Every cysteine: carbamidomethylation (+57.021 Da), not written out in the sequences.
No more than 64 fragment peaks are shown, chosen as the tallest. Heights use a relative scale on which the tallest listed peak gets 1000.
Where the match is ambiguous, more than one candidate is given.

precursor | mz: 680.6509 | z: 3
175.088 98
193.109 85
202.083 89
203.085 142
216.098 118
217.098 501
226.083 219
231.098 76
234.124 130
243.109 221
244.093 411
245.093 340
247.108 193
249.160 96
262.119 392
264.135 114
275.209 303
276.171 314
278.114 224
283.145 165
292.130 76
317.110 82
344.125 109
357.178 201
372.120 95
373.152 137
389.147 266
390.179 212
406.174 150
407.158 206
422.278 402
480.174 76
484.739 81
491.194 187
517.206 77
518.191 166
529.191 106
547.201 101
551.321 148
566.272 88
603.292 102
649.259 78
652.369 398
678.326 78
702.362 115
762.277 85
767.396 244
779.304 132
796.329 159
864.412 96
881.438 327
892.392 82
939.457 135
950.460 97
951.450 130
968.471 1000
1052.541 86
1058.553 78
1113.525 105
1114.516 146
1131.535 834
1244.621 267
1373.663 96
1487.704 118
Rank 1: FNQYNELYSNDTEFKK
Assignment confidence: almost certain
Formula: C92H130N22O31; Theoretical neutral mass: 2038.9272 Da; Precursor mass error: +1.8 ppm; Backbone bonds with an ion: 13 of 15; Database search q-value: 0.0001; From protein: Tetratricopeptide repeat protein (HMPREF0397_1026, D5RCU1); Location: 426-441; Species: Fusobacterium nucleatum; Observed mass: 2038.931 Da
Peak assignments: y(2) at 275.209 | y(3) at 422.278 | y(4) at 551.321 | y(5) at 652.369 | y(6) at 767.396 | y(7) at 881.438 | y(8) at 968.471 | y(8)^2+ at 484.739 | y(9) at 1131.535 | y(9)^2+ at 566.272 | y(10) at 1244.621 | y(11) at 1373.663 | y(12) at 1487.704 | b(2) at 262.119 | b(3) at 390.179 | b(6) at 796.329 | y(7)-NH3 at 864.412 | y(8)-H2O at 950.460 | y(8)-NH3 at 951.450 | y(9)-H2O at 1113.525 | y(9)-NH3 at 1114.516 | y(11)-H2O^2+ at 678.326 | b(2)-NH3 at 245.093 | b(3)-NH3 at 373.152 | b(6)-NH3 at 779.304 | b(7)-NH3 at 892.392 | a(2) at 234.124 | internal-SN at 202.083 | internal-NE-CO at 216.098 | internal-NE-H2O at 226.083 | internal-TE at 231.098 | internal-NQ at 243.109 | internal-NE at 244.093 | internal-QY-CO at 264.135 | internal-FK at 276.171 | internal-YN at 278.114 | internal-QY at 292.130 | internal-SND at 317.110 | internal-NEL at 357.178 | internal-YNE-H2O at 389.147 | internal-NQY at 406.174 | internal-YNE at 407.158 | internal-YSND at 480.174

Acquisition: The sample analysed here came from Fusobacterium nucleatum subsp. nucleatum ATCC 23726. Digestion of the proteins employed trypsin. MS2 spectra: HCD, acquired on Orbitrap Fusion.